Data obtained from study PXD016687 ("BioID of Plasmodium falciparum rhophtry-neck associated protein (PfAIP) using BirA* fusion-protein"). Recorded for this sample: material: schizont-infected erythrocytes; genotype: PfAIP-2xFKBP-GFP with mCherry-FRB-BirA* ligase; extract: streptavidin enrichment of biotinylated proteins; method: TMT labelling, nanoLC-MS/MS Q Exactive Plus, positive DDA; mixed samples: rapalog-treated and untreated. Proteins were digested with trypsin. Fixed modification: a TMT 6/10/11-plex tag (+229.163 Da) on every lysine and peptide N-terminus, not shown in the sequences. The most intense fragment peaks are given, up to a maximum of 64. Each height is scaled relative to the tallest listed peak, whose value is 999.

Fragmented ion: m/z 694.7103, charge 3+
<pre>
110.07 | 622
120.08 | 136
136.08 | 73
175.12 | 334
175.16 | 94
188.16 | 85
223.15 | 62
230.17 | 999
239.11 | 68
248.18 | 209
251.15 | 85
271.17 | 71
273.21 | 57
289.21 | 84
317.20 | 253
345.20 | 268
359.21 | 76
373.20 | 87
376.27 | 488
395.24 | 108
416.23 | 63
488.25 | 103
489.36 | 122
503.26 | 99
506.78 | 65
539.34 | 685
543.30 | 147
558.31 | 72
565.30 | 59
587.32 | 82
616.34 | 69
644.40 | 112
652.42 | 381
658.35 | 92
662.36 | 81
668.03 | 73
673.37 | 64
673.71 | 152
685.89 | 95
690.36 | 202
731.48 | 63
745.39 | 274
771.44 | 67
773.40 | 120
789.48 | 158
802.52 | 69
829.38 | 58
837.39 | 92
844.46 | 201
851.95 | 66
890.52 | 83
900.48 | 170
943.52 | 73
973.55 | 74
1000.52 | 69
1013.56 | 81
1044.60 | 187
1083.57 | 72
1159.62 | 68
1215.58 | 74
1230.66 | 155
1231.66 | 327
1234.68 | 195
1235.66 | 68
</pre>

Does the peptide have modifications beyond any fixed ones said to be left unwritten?
Yes - oxidation on M5.

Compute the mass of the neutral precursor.
By the relation M = (m/z − 1.00728) × 3, M is 2081.109 Da.

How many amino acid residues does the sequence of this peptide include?
Residue count: 13.

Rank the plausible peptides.
SPEFM[Oxidation]LNQTHLYK (confidence 99%)

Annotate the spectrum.
| m/z | ion |
|---|---|
| 110.07 | imm(H) |
| 120.08 | imm(F) |
| 136.08 | imm(Y) |
| 230.17 | cleaved tag |
| 289.21 | a1 |
| 317.20 | b1 |
| 376.27 | y1 |
| 395.24 | y4^2+ |
| 539.34 | y2 |
| 543.30 | b3 |
| 558.31 | y7-NH3^2+ |
| 652.42 | y3 |
| 690.36 | b4 |
| 773.40 | b5-CH4SO |
| 789.48 | y4 |
| 837.39 | b5 |
| 890.52 | y5 |

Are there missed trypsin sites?
There are none.